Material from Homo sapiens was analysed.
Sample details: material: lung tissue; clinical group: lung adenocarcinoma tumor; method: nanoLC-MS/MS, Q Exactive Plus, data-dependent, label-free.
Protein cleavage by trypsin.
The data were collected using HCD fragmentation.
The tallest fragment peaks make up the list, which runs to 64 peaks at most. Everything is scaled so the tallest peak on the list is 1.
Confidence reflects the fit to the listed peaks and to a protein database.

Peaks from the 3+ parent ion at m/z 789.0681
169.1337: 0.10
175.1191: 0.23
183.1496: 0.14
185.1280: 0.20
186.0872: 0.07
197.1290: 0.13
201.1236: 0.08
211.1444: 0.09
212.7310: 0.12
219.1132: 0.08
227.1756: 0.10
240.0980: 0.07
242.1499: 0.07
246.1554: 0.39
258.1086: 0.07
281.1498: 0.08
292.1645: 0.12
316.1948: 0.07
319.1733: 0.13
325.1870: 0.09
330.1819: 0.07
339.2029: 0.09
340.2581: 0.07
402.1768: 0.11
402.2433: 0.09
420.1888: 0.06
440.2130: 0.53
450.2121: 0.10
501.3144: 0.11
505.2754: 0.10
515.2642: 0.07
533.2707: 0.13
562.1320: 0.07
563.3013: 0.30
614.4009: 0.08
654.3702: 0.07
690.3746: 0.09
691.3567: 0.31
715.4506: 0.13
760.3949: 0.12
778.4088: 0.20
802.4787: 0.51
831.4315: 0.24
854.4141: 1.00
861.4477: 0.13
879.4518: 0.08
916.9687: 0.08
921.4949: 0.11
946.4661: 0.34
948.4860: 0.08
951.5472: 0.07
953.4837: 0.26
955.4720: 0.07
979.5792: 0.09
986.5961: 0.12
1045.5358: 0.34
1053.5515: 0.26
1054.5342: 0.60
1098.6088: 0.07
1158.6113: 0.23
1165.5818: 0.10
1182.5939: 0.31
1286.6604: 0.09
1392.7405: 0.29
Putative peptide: FANSLPIN(deam)DPLQTVYQLMSGR 0.90; else FANSLPINDPLQTVYQLMSGR with an M+1 precursor 0.10
A deamidated peptide is hard to tell from a heavier isotope of the unmodified one.
Molecular formula: C105H165N27O33S
Stretches of unproven order: F1-A2, N3-S4, P6-D9, P10-L11, S19-G20
Annotation (best match): 175.1191 (y1); 219.1132 (b2); 319.1733 (y3); 339.2029 (int. PLQ); 402.1768 (b4-H2O); 420.1888 (b4); 450.2121 (y4); 505.2754 (a5); 515.2642 (b5-H2O); 533.2707 (b5); 563.3013 (y5); 691.3567 (y6); 854.4141 (y7); 916.9687 (y16²⁺); 953.4837 (y8); 1054.5342 (y9); 1165.5818 (b11-H2O); 1182.5939 (y10); 1392.7405 (y12)